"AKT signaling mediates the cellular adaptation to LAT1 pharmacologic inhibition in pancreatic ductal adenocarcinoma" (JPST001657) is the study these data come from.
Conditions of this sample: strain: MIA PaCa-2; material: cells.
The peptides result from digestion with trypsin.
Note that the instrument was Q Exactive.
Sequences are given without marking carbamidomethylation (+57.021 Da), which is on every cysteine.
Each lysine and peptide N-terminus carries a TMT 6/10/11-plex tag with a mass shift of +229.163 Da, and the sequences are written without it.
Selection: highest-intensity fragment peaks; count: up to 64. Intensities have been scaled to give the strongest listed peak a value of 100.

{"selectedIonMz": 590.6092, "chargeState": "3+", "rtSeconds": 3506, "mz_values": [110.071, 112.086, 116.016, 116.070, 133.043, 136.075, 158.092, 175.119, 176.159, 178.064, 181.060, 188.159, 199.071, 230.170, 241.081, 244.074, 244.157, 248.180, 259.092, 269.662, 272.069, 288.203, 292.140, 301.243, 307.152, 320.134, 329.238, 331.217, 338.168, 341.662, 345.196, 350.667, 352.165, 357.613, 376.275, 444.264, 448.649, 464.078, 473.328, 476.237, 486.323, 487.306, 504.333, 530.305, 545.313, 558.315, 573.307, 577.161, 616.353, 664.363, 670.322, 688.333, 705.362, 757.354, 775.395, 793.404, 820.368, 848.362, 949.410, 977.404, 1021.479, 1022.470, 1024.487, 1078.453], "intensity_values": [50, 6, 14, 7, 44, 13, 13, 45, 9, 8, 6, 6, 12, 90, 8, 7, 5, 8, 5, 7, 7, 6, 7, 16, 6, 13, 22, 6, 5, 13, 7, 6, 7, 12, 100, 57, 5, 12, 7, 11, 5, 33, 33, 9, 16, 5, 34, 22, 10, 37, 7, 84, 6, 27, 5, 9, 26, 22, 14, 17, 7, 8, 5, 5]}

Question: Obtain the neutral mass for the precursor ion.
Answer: Using (m/z − 1.00728) × 3, the mass is 1768.806 Da.

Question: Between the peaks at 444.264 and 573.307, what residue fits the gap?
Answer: Delta = 129.043; match: glutamate (E) (residue mass 129.043).

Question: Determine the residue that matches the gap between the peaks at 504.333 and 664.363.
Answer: The interval measures 160.030 and matches cysteine (C) with carbamidomethylation, residue mass 160.031.

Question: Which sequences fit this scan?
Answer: {"VDEDCEECQK": "firm"}

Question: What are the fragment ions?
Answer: 376.28: y1; 504.33: y2; 664.36: y3; 793.40: y4; 329.24: b1; 444.26: b2; 573.31: b3; 688.33: b4; 848.36: b5; 977.40: b6; 486.32: y2-18; 487.31: y2-17; 244.16: y2-17^2; 775.40: y4-18; 670.32: b4-18; 301.24: a1; 545.31: a3; 820.37: a5; 949.41: a6; 241.08: int EE-18; 259.09: int EE; 133.04: immonium C(cam); 230.17: intact tag

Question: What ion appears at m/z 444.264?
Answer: For m/z 444.264, the assignment is b2: the first 2 residues (VD), charge 1+.

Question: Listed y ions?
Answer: y1, y2, y3 and y4.